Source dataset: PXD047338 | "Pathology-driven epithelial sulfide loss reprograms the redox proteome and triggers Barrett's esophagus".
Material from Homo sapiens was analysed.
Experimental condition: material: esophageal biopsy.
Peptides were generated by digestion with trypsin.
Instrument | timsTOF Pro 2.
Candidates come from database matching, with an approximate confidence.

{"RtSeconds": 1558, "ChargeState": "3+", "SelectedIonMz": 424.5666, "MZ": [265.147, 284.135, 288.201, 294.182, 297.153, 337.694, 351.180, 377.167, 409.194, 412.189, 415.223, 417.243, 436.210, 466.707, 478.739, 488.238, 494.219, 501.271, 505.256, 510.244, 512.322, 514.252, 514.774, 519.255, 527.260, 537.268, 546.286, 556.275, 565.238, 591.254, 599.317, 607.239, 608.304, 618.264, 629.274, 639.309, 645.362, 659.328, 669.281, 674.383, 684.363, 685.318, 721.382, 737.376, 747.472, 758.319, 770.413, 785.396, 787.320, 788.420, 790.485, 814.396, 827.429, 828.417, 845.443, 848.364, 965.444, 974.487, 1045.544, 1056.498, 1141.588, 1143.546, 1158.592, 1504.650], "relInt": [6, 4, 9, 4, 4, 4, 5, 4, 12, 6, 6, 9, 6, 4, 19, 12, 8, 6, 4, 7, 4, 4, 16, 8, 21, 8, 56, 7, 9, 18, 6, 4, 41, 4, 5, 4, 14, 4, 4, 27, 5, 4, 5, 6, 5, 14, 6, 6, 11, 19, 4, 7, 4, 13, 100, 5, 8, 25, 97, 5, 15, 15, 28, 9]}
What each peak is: 288.201 = y2, 337.694 = y5²⁺, 417.243 = y3, 478.739 = y8-H2O²⁺, 546.286 = y4, 674.383 = y5, 770.413 = y6-H2O, 788.420 = y6, 827.429 = y7-H2O, 828.417 = y7-NH3, 845.443 = y7, 974.487 = y8, 1141.588 = y10-NH3, 1158.592 = y10
Interpretation: LIAEGNKEELR - 99%
Molecular formula: C54H94N16O19
Calculated mass: 1270.6881 Da
Share of listed intensity explained: 41%
Cleavages seen: 8 of 10
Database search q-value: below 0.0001
Source protein: Phosphopentomutase (PGM2, Q96G03)
Position in protein: 38-48
Protein's organism: Homo sapiens
Observed mass: 1270.678 Da